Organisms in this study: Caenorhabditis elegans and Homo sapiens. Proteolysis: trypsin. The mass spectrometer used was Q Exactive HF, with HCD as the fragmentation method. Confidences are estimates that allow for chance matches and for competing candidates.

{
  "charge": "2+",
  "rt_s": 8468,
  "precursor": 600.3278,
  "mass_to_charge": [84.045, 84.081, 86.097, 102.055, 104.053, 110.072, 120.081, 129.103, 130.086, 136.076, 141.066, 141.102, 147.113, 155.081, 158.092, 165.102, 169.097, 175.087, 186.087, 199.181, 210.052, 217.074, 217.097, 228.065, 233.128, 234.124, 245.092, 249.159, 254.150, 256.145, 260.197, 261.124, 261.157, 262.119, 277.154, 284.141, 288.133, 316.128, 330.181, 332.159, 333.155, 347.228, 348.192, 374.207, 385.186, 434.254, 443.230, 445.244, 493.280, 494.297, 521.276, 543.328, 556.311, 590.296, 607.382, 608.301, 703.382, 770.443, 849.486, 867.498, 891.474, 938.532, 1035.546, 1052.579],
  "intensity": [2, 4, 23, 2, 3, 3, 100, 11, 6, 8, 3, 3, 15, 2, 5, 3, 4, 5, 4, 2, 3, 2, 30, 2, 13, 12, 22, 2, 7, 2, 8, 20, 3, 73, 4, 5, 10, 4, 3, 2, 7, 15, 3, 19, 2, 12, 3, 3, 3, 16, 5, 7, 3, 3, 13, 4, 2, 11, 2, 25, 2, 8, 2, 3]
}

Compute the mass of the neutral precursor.
Multiplying (m/z − 1.00728) by 2 gives a neutral mass of 1198.641 Da.

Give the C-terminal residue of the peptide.
The residue is lysine (K).

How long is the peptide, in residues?
A total of 10 residues.

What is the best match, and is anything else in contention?
FNAPYLFSLK
How sure: secure

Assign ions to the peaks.
84.081	Imm-K-NH3
86.097	Imm-L/I
120.081	Imm-F
129.103	y1-H2O
130.086	y1-NH3
136.076	Imm-Y
141.102	internal AP-CO
147.113	y1
158.092	internal NA-CO
169.097	internal AP
186.087	internal NA
233.128	internal PY-CO
234.124	a2
245.092	b2-NH3
249.159	internal YL-CO
260.197	y2
261.124	internal PY
262.119	b2
277.154	internal YL
316.128	b3-NH3
330.181	internal LFS-H2O
332.159	internal APY
333.155	b3
347.228	y3
348.192	internal LFS
374.207	internal PYL
434.254	y7^2
445.244	internal APYL
494.297	y4
521.276	internal PYLF
607.382	y5
770.443	y6
849.486	y7-H2O
867.498	y7
938.532	y8
1052.579	y9